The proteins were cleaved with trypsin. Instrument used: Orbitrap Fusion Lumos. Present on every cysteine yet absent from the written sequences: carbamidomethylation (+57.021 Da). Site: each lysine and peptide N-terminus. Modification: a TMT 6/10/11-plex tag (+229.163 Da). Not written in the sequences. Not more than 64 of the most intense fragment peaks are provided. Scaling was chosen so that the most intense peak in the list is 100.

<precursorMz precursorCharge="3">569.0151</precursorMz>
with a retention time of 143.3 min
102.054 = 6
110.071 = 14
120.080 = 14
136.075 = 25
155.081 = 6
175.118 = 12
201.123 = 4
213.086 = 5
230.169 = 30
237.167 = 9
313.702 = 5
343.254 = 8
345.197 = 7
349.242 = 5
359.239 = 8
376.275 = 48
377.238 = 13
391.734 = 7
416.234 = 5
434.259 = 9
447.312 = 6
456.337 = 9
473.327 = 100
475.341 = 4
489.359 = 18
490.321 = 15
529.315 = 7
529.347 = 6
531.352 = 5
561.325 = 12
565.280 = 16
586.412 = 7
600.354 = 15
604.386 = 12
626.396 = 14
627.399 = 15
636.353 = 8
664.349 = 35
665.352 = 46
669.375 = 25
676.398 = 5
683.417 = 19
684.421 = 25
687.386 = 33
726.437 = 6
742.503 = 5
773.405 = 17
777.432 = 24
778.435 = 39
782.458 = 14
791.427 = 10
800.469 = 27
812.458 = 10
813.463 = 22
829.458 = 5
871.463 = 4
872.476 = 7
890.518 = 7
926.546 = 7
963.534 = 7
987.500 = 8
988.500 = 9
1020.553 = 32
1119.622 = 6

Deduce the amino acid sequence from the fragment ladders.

The neutral mass is 1704.023 Da for the 3+ precursor at m/z 569.0151.

Take water plus a proton (19.018) as the start and read the y series from the C-terminus:
y1 376.275: +357.257 = K(+229.16)
y2 473.327: +97.052 = P
y3 586.412: +113.085 = L/I
y(n) 742.503: +156.091 = a gap that fits R, or G + V (order open)
Going from the last y ion to the whole peptide (MH+): 962.53 = a gap, left open

The b series goes from the N-terminus, and its starting value is a proton (1.007):
b1 345.197: +344.190 = D with the terminal +229.16
b2 416.234: +71.037 = A
b3 529.315: +113.081 = L/I
b4 600.354: +71.039 = A
b5 687.386: +87.032 = S
b6 800.469: +113.083 = L/I
b7 963.534: +163.065 = Y
b8 1020.553: +57.019 = G
b9 1119.622: +99.069 = V
Final b -> MH+ less water: 567.40 = a gap, left open

The matched peptide is DALASIYGVIPK, calculated mass 1704.023 Da. The mass differences alone cannot distinguish L from I.

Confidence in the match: confident
Marked peaks: 136.075: imm Y; 230.169: intact tag; 237.167: y2^2; 345.197: b1; 376.275: y1; 416.234: b2; 473.327: y2; 529.315: b3; 586.412: y3; 600.354: b4; 669.375: b5-H2O; 687.386: b5; 742.503: y5; 782.458: b6-H2O; 800.469: b6; 963.534: b7; 1020.553: b8; 1119.622: b9